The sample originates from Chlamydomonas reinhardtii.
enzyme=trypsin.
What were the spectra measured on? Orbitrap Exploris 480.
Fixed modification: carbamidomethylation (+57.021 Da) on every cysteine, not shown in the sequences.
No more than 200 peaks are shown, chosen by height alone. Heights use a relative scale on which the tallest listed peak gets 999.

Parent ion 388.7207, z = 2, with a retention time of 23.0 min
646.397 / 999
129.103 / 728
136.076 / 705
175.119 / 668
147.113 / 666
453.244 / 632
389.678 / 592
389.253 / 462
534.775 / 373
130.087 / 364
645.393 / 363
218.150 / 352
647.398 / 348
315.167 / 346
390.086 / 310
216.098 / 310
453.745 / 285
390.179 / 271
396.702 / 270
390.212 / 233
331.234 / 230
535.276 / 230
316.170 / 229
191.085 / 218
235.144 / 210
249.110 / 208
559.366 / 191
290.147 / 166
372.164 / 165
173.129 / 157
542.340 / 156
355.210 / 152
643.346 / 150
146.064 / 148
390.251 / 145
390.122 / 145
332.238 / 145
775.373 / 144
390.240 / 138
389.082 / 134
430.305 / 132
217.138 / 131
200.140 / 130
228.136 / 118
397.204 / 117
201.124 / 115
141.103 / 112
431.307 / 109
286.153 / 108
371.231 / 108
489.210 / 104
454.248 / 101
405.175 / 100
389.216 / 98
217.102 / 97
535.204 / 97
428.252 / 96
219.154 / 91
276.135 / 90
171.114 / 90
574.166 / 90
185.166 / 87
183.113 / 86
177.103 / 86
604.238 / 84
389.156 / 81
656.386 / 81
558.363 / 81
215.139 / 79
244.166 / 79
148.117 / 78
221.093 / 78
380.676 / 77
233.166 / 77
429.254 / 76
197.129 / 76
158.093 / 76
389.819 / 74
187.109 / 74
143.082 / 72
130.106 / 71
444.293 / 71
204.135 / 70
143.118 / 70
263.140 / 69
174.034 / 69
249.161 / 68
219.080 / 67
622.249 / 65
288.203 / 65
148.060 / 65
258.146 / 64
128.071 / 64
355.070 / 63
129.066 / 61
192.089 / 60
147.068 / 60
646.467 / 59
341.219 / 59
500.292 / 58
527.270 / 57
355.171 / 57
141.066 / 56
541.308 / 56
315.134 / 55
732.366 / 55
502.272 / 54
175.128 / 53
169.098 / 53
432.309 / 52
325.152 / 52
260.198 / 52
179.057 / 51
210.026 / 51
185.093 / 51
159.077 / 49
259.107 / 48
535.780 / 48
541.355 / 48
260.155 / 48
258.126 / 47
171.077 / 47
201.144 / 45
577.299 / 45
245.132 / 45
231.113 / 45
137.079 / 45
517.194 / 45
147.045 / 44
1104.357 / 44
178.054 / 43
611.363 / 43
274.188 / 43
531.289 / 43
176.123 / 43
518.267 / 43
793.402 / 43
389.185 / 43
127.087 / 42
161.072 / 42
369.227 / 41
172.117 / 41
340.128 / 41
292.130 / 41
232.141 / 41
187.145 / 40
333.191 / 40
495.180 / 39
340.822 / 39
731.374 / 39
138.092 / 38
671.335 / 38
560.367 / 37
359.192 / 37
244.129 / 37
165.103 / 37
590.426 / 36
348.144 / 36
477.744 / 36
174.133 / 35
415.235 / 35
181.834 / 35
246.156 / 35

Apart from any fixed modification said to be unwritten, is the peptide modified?
No reportable modification.

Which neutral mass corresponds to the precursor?
From (m/z − 1.00728) × 2 we get 775.427 Da.

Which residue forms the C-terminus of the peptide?
Lysine (K).

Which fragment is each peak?
129.103 → y1-18
130.087 → y1-17
130.106 → y1-18 isotope
147.113 → y1
148.117 → y1 isotope
191.085 → a2
192.089 → a2 isotope
200.140 → y2-18
201.124 → y2-17
201.144 → y2-18 isotope
218.150 → y2
219.080 → b2
219.154 → y2 isotope
331.234 → y3
430.305 → y4
558.363 → y5
645.393 → y6

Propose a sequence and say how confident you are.
MSQVIAK
Confidence: 99%

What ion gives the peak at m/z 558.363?
The signal at m/z 558.363 corresponds to y5, namely the last 5 residues (QVIAK), charge 1+.